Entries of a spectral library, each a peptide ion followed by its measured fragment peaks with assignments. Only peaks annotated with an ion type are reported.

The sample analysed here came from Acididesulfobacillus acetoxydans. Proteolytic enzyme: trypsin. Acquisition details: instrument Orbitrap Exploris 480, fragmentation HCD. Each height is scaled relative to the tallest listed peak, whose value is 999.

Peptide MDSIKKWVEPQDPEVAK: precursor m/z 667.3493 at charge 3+
129.103 ... 999 <y1-H2O>
883.454 ... 992 <y8>
658.332 ... 936 <y6>
442.231 ... 921 <y8(2+)>
543.316 ... 779 <y5>
201.124 ... 643 <y2-NH3>
104.054 ... 523 <imm. M>
866.432 ... 427 <y8-NH3>
649.337 ... 368 <y11(2+)>
865.430 ... 325 <y8-H2O>
218.151 ... 283 <y2>
729.872 ... 275 <b12(2+) M+1>
147.114 ... 269 <y1>
1117.567 ... 258 <b9>
341.149 ... 255 <internal-PQD>
247.078 ... 214 <b2>
623.665 ... 192 <y16(3+)>
729.364 ... 186 <b12(2+)>
777.427 ... 179 <y13(2+)>
219.081 ... 176 <a2>
130.087 ... 162 <y1-NH3>
Estimated probability: 99%

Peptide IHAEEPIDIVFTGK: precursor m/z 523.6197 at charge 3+
129.103 ... 999 <y1-H2O>
580.275 ... 801 <b5>
779.434 ... 572 <y7>
452.251 ... 395 <y4>
551.322 ... 324 <y5>
147.114 ... 316 <y1>
130.087 ... 284 <y1-NH3>
322.190 ... 230 <b3>
677.327 ... 211 <b6>
305.184 ... 209 <y3>
120.082 ... 205 <imm. F>
251.152 ... 189 <b2>
326.174 ... 154 <internal-PID>
664.403 ... 146 <y6>
204.136 ... 145 <y2>
110.072 ... 142 <imm. H>
905.448 ... 125 <b8>
339.167 ... 120 <b6(2+)>
Estimated probability: 99%

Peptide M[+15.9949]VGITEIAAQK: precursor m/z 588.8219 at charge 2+
219.117 ... 999 <a2>
930.530 ... 857 <y9>
760.423 ... 530 <y7>
247.112 ... 350 <b2>
304.134 ... 259 <b3>
417.251 ... 174 <y4>
556.821 ... 162 <precursor-CH4SO(2+)>
346.210 ... 144 <y3>
659.373 ... 139 <y6>
873.510 ... 123 <y8>
129.103 ... 122 <y1-H2O>
147.113 ... 119 <y1>
530.332 ... 117 <y5>
1029.598 ... 91 <y10>
275.172 ... 77 <y2>
258.146 ... 57 <y2-NH3>
240.135 ... 52 <b3-CH4SO>
580.313 ... 42 <precursor-NH3(2+)>
130.087 ... 42 <y1-NH3>
257.164 ... 33 <y2-H2O>
344.186 ... 30 <internal-ITE>
183.114 ... 28 <b2-CH4SO>
647.313 ... 27 <b6>
913.508 ... 25 <y9-NH3>
101.072 ... 24 <imm. Q>
743.401 ... 23 <y7-NH3>
353.221 ... 23 <b4-CH4SO>
231.100 ... 23 <internal-TE>
415.223 ... 23 <internal-TEIA>
Estimated probability: 99%